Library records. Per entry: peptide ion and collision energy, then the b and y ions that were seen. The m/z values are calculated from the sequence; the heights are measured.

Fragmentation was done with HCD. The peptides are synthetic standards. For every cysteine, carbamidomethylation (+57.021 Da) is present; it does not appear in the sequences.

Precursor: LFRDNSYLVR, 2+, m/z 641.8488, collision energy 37
    175.119 (rel. 1.000) y_1
    261.160 (rel. 0.082) b_2
    274.187 (rel. 0.099) y_2
    367.185 (rel. 0.029) b_6(2+)
    387.271 (rel. 0.092) y_3
    417.261 (rel. 0.090) b_3
    448.717 (rel. 0.018) b_7(2+)
    505.259 (rel. 0.007) b_8(2+)
    511.773 (rel. 0.103) y_8(2+)
    532.288 (rel. 0.153) b_4
    550.335 (rel. 0.101) y_4
    585.307 (rel. 0.120) y_9(2+)
    637.367 (rel. 0.135) y_5
    646.331 (rel. 0.057) b_5
    733.363 (rel. 0.253) b_6
    751.410 (rel. 0.384) y_6
    866.437 (rel. 0.522) y_7
    896.426 (rel. 0.464) b_7
    1009.510 (rel. 0.395) b_8
    1108.579 (rel. 0.121) b_9

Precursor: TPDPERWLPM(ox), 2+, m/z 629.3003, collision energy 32
    166.053 (rel. 0.154) y_1
    199.108 (rel. 0.242) b_2
    263.106 (rel. 1.000) y_2
    314.135 (rel. 0.128) b_3
    376.190 (rel. 0.027) y_3
    441.709 (rel. 0.029) b_7(2+)
    472.737 (rel. 0.083) y_7(2+)
    498.251 (rel. 0.047) b_8(2+)
    546.777 (rel. 0.032) b_9(2+)
    578.776 (rel. 0.069) y_9(2+)
    696.331 (rel. 0.037) b_6
    718.370 (rel. 0.018) y_5
    847.413 (rel. 0.029) y_6
    882.410 (rel. 0.112) b_7
    944.466 (rel. 0.400) y_7
    995.495 (rel. 0.540) b_8
    1059.493 (rel. 0.137) y_8
    1092.547 (rel. 0.009) b_9
    1156.546 (rel. 0.021) y_9

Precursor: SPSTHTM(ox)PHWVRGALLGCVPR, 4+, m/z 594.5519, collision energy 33
    175.119 (rel. 0.474) y_1
    185.092 (rel. 0.577) b_2
    186.124 (rel. 0.125) y_3(2+)
    272.172 (rel. 0.320) y_2
    371.240 (rel. 0.123) y_3
    496.716 (rel. 0.108) b_9(2+)
    531.271 (rel. 0.307) y_4
    539.965 (rel. 0.236) y_14(3+)
    588.292 (rel. 0.800) y_5
    588.977 (rel. 0.109) y_15(3+)
    599.348 (rel. 0.198) y_11(2+)
    668.345 (rel. 0.484) y_17(3+)
    692.388 (rel. 1.000) y_12(2+)
    701.376 (rel. 0.282) y_6
    702.028 (rel. 0.296) y_18(3+)
    731.039 (rel. 0.521) y_19(3+)
    760.917 (rel. 0.175) y_13(2+)
    763.389 (rel. 0.151) y_20(3+)
    809.443 (rel. 0.811) y_14(2+)
    882.961 (rel. 0.104) y_15(2+)
    933.485 (rel. 0.409) y_16(2+)

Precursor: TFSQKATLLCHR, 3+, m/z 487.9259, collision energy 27
    175.119 (rel. 0.171) y_1
    249.123 (rel. 0.137) b_2
    293.150 (rel. 0.039) y_4(2+)
    312.178 (rel. 0.035) y_2
    332.177 (rel. 0.022) b_6(2+)
    435.734 (rel. 0.024) y_7(2+)
    472.209 (rel. 0.264) y_3
    499.782 (rel. 0.093) y_8(2+)
    585.293 (rel. 0.439) y_4
    607.327 (rel. 1.000) y_10(2+)
    644.329 (rel. 0.076) b_11(2+)
    663.346 (rel. 0.033) b_6
    680.861 (rel. 0.154) y_11(2+)
    698.377 (rel. 0.082) y_5
    764.394 (rel. 0.044) b_7
    799.424 (rel. 0.115) y_6
    870.461 (rel. 0.110) y_7
    877.478 (rel. 0.044) b_8
    998.556 (rel. 0.029) y_8

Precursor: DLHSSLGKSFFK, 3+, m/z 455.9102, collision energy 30
    147.113 (rel. 0.505) y_1
    229.118 (rel. 0.080) b_2
    264.644 (rel. 0.017) y_4(2+)
    294.181 (rel. 0.333) y_2
    328.692 (rel. 0.061) y_5(2+)
    357.203 (rel. 0.190) y_6(2+)
    366.177 (rel. 0.364) b_3
    413.745 (rel. 0.065) y_7(2+)
    419.725 (rel. 0.014) b_8(2+)
    441.250 (rel. 0.149) y_3
    453.209 (rel. 0.161) b_4
    457.261 (rel. 0.093) y_8(2+)
    463.241 (rel. 0.040) b_9(2+)
    500.777 (rel. 0.371) y_9(2+)
    528.282 (rel. 0.657) y_4
    536.775 (rel. 0.064) b_10(2+)
    540.241 (rel. 0.195) b_5
    569.306 (rel. 1.000) y_10(2+)
    610.309 (rel. 0.082) b_11(2+)
    653.325 (rel. 0.116) b_6
    656.377 (rel. 0.098) y_5
    710.347 (rel. 0.142) b_7
    713.398 (rel. 0.443) y_6
    826.482 (rel. 0.091) y_7
    838.442 (rel. 0.062) b_8
    913.514 (rel. 0.097) y_8
    1000.546 (rel. 0.120) y_9

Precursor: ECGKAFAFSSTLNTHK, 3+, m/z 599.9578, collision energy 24
    147.113 (rel. 0.230) y_1
    284.172 (rel. 0.106) y_2
    290.081 (rel. 0.224) b_2
    306.677 (rel. 0.095) y_5(2+)
    357.201 (rel. 0.224) y_6(2+)
    382.673 (rel. 0.106) b_7(2+)
    385.219 (rel. 0.144) y_3
    400.717 (rel. 0.427) y_7(2+)
    444.233 (rel. 0.717) y_8(2+)
    456.208 (rel. 0.182) b_8(2+)
    499.262 (rel. 0.500) y_4
    499.724 (rel. 0.144) b_9(2+)
    517.767 (rel. 0.384) y_9(2+)
    543.240 (rel. 0.046) b_10(2+)
    546.234 (rel. 0.031) b_5
    553.285 (rel. 0.090) y_10(2+)
    612.346 (rel. 0.661) y_5
    626.820 (rel. 0.103) y_11(2+)
    650.306 (rel. 0.028) b_12(2+)
    662.338 (rel. 0.177) y_12(2+)
    693.302 (rel. 0.070) b_6
    713.394 (rel. 0.606) y_6
    726.386 (rel. 0.058) y_13(2+)
    754.896 (rel. 0.595) y_14(2+)
    764.340 (rel. 0.278) b_7
    800.426 (rel. 0.848) y_7
    826.380 (rel. 0.159) b_15(2+)
    834.912 (rel. 0.090) y_15(2+)
    887.458 (rel. 1.000) y_8
    911.408 (rel. 0.174) b_8
    998.440 (rel. 0.087) b_9
    1034.526 (rel. 0.179) y_9
    1085.472 (rel. 0.044) b_10
    1105.564 (rel. 0.035) y_10

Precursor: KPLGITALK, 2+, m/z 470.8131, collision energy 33
    147.113 (rel. 0.336) y_1
    226.155 (rel. 0.102) b_2
    260.197 (rel. 0.112) y_2
    331.234 (rel. 0.066) y_3
    339.239 (rel. 0.048) b_3
    406.766 (rel. 0.302) y_8(2+)
    432.282 (rel. 0.171) y_4
    509.345 (rel. 0.051) b_5
    545.366 (rel. 0.038) y_5
    602.387 (rel. 0.374) y_6
    610.392 (rel. 0.050) b_6
    681.429 (rel. 0.240) b_7
    715.471 (rel. 0.355) y_7
    794.513 (rel. 0.160) b_8
    812.524 (rel. 1.000) y_8

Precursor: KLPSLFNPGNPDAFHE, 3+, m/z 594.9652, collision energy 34
    148.060 (rel. 0.240) y_1
    242.186 (rel. 0.170) b_2
    285.119 (rel. 0.847) y_2
    339.239 (rel. 0.016) b_3
    358.156 (rel. 0.527) y_6(2+)
    400.737 (rel. 0.036) b_7(2+)
    415.177 (rel. 0.016) y_7(2+)
    426.271 (rel. 0.038) b_4
    432.188 (rel. 0.212) y_3
    477.774 (rel. 0.022) b_9(2+)
    492.215 (rel. 0.200) y_9(2+)
    503.225 (rel. 0.241) y_4
    539.355 (rel. 0.196) b_5
    618.252 (rel. 0.238) y_5
    686.424 (rel. 0.197) b_6
    715.305 (rel. 1.000) y_6
    800.466 (rel. 0.439) b_7
    829.348 (rel. 0.175) y_7
    886.369 (rel. 0.151) y_8
    954.541 (rel. 0.107) b_9
    983.422 (rel. 0.203) y_9
    1068.584 (rel. 0.053) b_10

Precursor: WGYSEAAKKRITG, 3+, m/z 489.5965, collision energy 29
    177.087 (rel. 0.006) y_2
    244.108 (rel. 0.033) b_2
    351.735 (rel. 0.017) y_6(2+)
    387.253 (rel. 0.025) y_7(2+)
    407.171 (rel. 0.008) b_3
    422.772 (rel. 0.103) y_8(2+)
    446.272 (rel. 0.036) y_4
    487.293 (rel. 0.032) y_9(2+)
    530.809 (rel. 0.221) y_10(2+)
    574.367 (rel. 0.067) y_5
    612.341 (rel. 0.249) y_11(2+)
    640.852 (rel. 1.000) y_12(2+)
    645.851 (rel. 0.023) b_11(2+)
    702.462 (rel. 0.047) y_6
    773.499 (rel. 0.032) y_7
    844.536 (rel. 0.024) y_8
    973.579 (rel. 0.012) y_9
    1060.611 (rel. 0.013) y_10